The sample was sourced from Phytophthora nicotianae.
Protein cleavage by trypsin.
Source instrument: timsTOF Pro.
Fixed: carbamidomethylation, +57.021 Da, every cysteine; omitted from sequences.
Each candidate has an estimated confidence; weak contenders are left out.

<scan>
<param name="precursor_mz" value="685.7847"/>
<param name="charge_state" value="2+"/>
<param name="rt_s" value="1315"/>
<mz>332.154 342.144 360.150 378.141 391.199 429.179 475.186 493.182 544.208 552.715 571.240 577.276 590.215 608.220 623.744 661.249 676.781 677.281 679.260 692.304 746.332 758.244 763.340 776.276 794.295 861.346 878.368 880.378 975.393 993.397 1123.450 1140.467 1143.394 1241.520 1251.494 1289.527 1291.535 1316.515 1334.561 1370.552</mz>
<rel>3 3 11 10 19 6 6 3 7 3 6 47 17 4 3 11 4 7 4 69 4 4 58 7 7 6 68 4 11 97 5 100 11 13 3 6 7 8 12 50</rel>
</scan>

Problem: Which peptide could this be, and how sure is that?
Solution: ETFDDADWESR
Assignment confidence: very strong, 99%

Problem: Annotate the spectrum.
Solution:
y9: 1140.47
y8: 993.40
y5: 692.30
y7: 878.37
y6: 763.34
precursor: 1370.55
y4: 577.28
y3: 391.20
b5-H2O: 590.22
y10: 1241.52
b6-H2O: 661.25
y8-H2O: 975.39
precursor-H2O^2+ iso1: 677.28
b7-H2O: 776.28
b7: 794.30
y7-NH3: 861.35
b4-H2O: 475.19
y9-NH3: 1123.45
precursor-H2O^2+: 676.78
b6: 679.26
b5: 608.22